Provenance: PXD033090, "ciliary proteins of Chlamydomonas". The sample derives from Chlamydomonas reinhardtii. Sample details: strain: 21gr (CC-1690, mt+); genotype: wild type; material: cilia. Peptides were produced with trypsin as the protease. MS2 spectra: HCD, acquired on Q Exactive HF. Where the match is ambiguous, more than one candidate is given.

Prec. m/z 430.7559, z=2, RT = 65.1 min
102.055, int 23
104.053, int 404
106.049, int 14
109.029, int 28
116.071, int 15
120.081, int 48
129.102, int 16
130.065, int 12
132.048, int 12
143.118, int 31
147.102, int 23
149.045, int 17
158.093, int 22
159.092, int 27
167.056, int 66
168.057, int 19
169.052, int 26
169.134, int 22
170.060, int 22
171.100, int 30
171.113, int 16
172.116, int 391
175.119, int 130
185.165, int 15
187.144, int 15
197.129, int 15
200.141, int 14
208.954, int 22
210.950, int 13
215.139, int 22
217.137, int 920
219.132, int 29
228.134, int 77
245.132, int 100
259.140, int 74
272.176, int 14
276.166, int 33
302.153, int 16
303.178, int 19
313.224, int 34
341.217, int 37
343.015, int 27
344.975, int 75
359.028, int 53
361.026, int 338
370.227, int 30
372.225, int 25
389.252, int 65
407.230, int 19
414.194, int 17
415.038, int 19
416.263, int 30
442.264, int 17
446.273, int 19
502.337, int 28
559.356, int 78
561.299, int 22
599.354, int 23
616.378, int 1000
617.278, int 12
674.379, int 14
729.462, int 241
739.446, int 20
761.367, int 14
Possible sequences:
- MLGGLITR 0.99
Elemental formula: C37H69N11O10S
Calculated mass: 859.4950 Da
Error: +2.7 ppm
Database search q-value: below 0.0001
Taxon: Chlamydomonas reinhardtii
Peak annotations: 616.38 = y6, 217.14 = a2, 104.05 = imm M, 729.46 = y7, 175.12 = y1, 245.13 = b2, 559.36 = y5, 228.13 = int LGG, 259.14 = y2-NH3, 389.25 = y3, 341.22 = int LGGL, 276.17 = y2, 143.12 = int LG-CO, 502.34 = y4, 372.23 = y3-NH3, 599.35 = y6-NH3, 158.09 = y1-NH3, 215.14 = int IT, 302.15 = b3, 171.11 = int LG, 187.14 = int IT-CO, 197.13 = int IT-H2O